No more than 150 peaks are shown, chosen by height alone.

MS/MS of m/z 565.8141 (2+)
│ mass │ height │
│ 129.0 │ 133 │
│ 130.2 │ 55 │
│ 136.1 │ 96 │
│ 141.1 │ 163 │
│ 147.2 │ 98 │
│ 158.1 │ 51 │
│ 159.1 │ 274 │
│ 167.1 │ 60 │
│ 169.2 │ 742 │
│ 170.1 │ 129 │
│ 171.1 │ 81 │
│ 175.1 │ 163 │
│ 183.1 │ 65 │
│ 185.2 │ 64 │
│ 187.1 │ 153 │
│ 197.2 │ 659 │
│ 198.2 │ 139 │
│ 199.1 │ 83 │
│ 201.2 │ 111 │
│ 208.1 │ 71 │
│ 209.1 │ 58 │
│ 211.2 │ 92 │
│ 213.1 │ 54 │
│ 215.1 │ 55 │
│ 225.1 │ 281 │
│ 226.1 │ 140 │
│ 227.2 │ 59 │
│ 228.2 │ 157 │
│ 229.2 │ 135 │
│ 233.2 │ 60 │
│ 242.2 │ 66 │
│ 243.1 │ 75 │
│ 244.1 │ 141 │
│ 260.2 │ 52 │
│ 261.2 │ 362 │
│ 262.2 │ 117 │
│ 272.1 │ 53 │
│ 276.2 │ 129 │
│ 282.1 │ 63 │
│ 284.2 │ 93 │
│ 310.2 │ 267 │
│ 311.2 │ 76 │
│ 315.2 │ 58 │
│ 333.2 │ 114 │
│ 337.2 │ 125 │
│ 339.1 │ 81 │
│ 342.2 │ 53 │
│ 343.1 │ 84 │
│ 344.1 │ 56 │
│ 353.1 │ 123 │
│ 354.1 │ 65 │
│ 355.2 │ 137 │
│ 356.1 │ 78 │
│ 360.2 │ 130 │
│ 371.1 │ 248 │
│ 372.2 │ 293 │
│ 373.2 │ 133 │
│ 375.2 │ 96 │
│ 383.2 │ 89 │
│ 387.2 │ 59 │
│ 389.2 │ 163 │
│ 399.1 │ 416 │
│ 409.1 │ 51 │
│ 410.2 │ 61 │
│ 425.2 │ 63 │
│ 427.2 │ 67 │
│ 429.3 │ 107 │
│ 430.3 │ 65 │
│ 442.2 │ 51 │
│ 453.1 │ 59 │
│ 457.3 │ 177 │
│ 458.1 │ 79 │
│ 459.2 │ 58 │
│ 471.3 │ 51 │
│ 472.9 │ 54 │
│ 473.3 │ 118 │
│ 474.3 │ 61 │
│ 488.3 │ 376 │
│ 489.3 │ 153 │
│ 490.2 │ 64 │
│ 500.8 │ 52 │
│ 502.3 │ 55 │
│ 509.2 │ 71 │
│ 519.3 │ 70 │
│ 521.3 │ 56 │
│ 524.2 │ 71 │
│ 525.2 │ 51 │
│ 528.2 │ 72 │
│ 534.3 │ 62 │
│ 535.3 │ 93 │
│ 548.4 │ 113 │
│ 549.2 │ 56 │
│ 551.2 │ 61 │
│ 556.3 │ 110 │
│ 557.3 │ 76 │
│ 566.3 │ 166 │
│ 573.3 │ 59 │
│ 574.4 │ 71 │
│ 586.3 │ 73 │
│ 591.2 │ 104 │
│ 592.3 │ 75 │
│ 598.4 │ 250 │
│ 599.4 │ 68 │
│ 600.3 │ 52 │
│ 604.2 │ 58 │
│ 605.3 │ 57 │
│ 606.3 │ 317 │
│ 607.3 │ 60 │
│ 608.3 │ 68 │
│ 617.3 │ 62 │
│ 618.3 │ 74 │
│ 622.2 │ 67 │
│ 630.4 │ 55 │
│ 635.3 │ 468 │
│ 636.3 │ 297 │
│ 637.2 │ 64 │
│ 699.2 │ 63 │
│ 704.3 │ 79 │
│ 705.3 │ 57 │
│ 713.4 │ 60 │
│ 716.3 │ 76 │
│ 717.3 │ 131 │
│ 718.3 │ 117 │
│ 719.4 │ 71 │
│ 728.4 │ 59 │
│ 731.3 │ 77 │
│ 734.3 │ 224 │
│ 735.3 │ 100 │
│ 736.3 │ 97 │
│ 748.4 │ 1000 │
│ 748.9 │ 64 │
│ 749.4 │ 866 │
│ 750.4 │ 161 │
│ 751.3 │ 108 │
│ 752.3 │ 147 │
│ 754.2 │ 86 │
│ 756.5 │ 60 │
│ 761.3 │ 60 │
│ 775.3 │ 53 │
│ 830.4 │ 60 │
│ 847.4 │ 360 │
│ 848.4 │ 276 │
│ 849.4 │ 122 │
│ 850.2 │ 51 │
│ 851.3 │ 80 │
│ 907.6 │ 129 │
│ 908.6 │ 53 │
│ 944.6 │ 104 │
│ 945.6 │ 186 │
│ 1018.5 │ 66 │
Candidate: GEPVLFVQNK
Certainty: 0.99
Mods: none | Elemental formula: C52H83N13O15 | Calculated mass: 1129.6132 Da | Error: +0.4 ppm | Share of listed intensity explained: 29% | Bond coverage: 8 of 9 | From protein: Multicopper oxidase, type 2 (Tery_5023, Q10UY9) | Residues: 1121-1130 | Residues whose order the peaks leave open: G1-E2
Fragment annotation: {"129.0": "y_1-H2O+", "147.2": "y_1+", "159.1": "a_2+", "169.2": "b_2-H2O+", "187.1": "b_2+", "243.1": "y_2-H2O+", "244.1": "y_2-NH3+", "261.2": "y_2+", "284.2": "b_3+", "355.2": "a_4+", "371.1": "y_3-H2O+", "372.2": "y_3-NH3+", "383.2": "b_4+", "389.2": "y_3+", "488.3": "y_4+", "489.3": "y_4+ isotope", "618.3": "y_5-NH3+", "635.3": "y_5+", "748.4": "y_6+", "847.4": "y_7+", "944.6": "y_8+"}

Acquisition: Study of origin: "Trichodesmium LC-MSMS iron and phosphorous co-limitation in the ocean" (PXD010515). Source organism: Trichodesmium erythraeum IMS101. Sample conditions: strain: IMS101. The proteins had been digested by trypsin. Mass spectrometer: Orbitrap Fusion. Fragment masses are of low resolution, good to about 0.5 m/z.